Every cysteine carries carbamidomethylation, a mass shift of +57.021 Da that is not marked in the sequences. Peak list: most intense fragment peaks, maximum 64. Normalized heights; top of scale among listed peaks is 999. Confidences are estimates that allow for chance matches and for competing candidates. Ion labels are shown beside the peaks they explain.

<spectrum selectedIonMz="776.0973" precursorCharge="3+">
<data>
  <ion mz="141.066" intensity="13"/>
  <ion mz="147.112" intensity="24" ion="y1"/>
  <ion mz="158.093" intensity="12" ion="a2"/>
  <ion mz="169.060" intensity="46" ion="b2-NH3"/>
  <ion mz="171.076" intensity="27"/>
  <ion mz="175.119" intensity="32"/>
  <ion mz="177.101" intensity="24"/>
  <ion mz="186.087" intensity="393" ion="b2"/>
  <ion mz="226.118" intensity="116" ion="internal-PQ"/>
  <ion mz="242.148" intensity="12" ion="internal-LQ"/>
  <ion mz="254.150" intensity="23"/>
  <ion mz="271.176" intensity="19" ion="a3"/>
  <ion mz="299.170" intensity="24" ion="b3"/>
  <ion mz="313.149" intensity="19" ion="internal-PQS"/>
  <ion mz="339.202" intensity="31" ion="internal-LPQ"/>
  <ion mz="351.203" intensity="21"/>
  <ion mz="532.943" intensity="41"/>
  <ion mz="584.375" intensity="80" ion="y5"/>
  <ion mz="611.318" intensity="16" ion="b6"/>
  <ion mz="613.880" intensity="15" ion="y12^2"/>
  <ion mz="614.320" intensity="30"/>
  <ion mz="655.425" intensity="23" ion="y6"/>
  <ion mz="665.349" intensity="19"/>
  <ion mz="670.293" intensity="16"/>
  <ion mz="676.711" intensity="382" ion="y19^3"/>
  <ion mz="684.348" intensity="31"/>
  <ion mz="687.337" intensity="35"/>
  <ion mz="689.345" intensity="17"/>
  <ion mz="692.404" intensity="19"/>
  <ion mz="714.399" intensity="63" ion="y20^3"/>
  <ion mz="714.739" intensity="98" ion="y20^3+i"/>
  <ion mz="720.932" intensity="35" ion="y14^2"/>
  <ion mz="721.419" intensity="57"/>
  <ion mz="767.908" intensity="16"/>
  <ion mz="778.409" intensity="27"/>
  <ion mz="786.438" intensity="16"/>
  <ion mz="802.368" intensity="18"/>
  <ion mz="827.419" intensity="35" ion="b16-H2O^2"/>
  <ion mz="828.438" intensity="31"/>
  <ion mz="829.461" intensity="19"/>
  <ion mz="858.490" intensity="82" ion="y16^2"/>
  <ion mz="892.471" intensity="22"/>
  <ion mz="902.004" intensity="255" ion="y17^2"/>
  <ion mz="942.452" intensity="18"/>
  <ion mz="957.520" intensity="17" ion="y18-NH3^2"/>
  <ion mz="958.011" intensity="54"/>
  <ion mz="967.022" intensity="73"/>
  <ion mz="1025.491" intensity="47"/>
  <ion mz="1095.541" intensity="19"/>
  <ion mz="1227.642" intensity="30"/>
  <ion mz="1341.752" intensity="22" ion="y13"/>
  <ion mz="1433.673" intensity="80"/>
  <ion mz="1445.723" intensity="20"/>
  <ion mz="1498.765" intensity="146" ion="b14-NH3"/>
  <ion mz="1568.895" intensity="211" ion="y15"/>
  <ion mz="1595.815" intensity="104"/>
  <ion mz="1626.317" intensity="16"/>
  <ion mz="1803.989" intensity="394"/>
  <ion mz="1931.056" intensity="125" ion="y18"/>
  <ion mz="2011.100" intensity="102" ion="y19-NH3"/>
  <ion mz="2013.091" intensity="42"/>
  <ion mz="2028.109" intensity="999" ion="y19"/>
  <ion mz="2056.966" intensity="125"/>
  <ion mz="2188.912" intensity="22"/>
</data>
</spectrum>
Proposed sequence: ANLPQSFQVDTSK[Dimethyl]AGVAPLQVK
P(correct): 80%
Runners-up: another sequence or form (20%)

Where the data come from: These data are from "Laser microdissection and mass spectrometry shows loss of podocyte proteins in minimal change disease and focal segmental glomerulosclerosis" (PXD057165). The sample comes from Homo sapiens. Recorded for this sample: material: kidney glomeruli (laser-microdissected, FFPE biopsy); clinical group: primary focal segmental glomerulosclerosis. Proteins were subjected to digestion with trypsin. The instrument was Q Exactive.